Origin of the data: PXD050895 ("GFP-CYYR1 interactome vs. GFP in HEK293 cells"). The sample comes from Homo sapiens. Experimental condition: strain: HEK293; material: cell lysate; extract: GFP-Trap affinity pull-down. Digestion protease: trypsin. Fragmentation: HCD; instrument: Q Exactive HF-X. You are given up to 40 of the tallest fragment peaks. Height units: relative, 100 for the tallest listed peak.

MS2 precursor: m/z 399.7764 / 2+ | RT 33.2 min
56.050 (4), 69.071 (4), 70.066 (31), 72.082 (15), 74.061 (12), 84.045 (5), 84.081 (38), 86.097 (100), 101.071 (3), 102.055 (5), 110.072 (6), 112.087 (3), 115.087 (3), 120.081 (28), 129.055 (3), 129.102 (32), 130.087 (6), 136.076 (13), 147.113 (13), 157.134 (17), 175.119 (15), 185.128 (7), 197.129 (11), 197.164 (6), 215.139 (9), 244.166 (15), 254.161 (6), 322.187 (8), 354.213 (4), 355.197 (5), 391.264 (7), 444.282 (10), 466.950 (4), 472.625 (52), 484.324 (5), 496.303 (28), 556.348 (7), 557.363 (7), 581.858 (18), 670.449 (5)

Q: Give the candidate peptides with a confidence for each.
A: KLLPSLK [99%]

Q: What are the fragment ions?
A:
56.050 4 none
69.071 4 none
70.066 31 imm(P)
72.082 15 none
74.061 12 none
84.045 5 none
84.081 38 imm(K-NH3)
86.097 100 imm(L/I)
101.071 3 none
102.055 5 none
110.072 6 none
112.087 3 none
115.087 3 none
120.081 28 none
129.055 3 none
129.102 32 y1-H2O
130.087 6 y1-NH3
136.076 13 none
147.113 13 y1
157.134 17 none
175.119 15 none
185.128 7 none
197.129 11 none
197.164 6 none
215.139 9 none
244.166 15 none
254.161 6 none
322.187 8 none
354.213 4 none
355.197 5 none
391.264 7 parent-NH3^2+
444.282 10 y4
466.950 4 none
472.625 52 none
484.324 5 none
496.303 28 none
556.348 7 none
557.363 7 y5
581.858 18 none
670.449 5 y6

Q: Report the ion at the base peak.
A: m/z: 86.097 | Ion: imm(L/I) | Description: the immonium ion of leucine or isoleucine

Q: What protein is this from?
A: Protein FAM118B (FAM118B, Q9BPY3), residues 30 to 36.